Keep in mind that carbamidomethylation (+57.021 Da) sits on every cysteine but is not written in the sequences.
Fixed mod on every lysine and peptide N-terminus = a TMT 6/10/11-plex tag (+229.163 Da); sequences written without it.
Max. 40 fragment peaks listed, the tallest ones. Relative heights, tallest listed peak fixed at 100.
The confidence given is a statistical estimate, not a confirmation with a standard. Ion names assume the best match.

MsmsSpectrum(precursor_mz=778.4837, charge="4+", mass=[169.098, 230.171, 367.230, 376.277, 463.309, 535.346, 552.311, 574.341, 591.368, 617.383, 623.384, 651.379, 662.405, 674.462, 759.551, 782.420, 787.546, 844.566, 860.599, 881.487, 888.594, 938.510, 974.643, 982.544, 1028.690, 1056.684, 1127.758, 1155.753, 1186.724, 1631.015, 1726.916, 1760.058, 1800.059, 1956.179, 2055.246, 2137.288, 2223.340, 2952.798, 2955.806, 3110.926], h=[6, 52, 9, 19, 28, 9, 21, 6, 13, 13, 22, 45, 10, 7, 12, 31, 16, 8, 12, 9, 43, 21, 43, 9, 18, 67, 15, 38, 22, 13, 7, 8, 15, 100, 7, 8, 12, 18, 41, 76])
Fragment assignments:
| m/z | ion |
|---|---|
| 169.098 | internal-PA |
| 230.171 | cleaved tag |
| 376.277 | y1+ |
| 574.341 | internal-ESK |
| 617.383 | y4+ |
| 674.462 | b2+ |
| 759.551 | a3+ |
| 787.546 | b3+ |
| 860.599 | a4+ |
| 888.594 | b4+ |
| 974.643 | y5+ |
| 1028.690 | a6+ |
| 1056.684 | b6+ |
| 1127.758 | a7+ |
| 1155.753 | b7+ |
| 1186.724 | y7+ |
| 1631.015 | y9+ |
| 1760.058 | y10+ |
| 1956.179 | y12+ |
| 2055.246 | y13+ |
| 2137.288 | b14+ |
| 2223.340 | y15+ |
| 3110.926 | p+ |
Proposed sequence: KSLTPAVPVESKPDKPSGK
ID confidence: 0.98
Close rivals: -
Modified residues: only the fixed ones | Calculated monoisotopic mass: 3109.9089 Da | Precursor error: -1.0 ppm | Share of listed intensity explained: 66% | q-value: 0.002 | Source protein: Calpastatin (CAST, P20810) | Taxon: Homo sapiens | Residues the ladder does not order: K1-S2, P5-A6, P8-V9, S11-K12, P13-D14, P16-G18

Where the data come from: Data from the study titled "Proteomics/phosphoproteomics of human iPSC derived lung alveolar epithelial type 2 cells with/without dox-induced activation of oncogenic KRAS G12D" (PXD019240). This one is from Homo sapiens. Sample conditions: strain: iPSC line with NKX2-1 GFP and SFTPC tdTomato reporters; material: iPSC-derived alveolar epithelial type 2 cells; genotype: doxycycline-inducible KRAS G12D in AAVS1; extract: whole proteome; tmt mix: doxycycline vs vehicle. The proteins underwent trypsin digestion. MS instrument: Q Exactive HF-X. Charge deconvolution was applied to those fragments whose charge was readable.